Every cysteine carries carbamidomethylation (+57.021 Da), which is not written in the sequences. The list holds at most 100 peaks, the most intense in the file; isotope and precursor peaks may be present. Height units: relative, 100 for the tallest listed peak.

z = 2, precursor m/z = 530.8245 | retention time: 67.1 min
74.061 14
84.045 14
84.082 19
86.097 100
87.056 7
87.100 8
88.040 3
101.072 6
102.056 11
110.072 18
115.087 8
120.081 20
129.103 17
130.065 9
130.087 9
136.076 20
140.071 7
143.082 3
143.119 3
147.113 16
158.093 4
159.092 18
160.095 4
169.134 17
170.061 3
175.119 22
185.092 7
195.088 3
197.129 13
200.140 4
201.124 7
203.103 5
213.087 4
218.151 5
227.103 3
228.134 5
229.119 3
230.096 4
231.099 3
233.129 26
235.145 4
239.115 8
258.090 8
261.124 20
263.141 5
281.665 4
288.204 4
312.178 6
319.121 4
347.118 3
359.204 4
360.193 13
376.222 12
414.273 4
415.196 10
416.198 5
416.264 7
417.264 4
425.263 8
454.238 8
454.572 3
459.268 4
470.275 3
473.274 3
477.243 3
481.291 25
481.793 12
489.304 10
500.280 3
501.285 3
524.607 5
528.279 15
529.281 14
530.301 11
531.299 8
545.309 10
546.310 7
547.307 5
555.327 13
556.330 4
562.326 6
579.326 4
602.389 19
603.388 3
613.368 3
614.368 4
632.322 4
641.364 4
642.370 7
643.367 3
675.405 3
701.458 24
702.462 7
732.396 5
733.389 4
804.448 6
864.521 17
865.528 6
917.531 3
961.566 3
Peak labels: imm. K-NH3 at 84.082; imm. L/I at 86.097; imm. L/I iso1 at 87.100; y1-H2O at 129.103; y1-NH3 at 130.087; imm. Y at 136.076; y1 at 147.113; a2 at 169.134; b2 at 197.129; y2-H2O at 200.140; y2-NH3 at 201.124; y2 at 218.151; b3 at 360.193; y4 at 376.222; internal-PYVI at 473.274; y9^2+ at 481.291; y9^2+ iso1 at 481.793; y5 at 489.304; y6 at 602.389; y6 iso1 at 603.388; y7 at 701.458; y7 iso1 at 702.462; y8 at 864.521; y8 iso1 at 865.528; y9 at 961.566
Sequence: VPYVIISAAK
Reliability: 99%
Modifications: none; Precursor mass error: +1.5 ppm; Share of listed intensity explained: 43%; Taxon: Homo sapiens; Measured neutral mass: 1059.634 Da

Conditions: The sample comes from Homo sapiens. Sample details: time: 7 h; method: label-free. The protein sample was treated with trypsin for digestion. MS2 fragmentation method: HCD.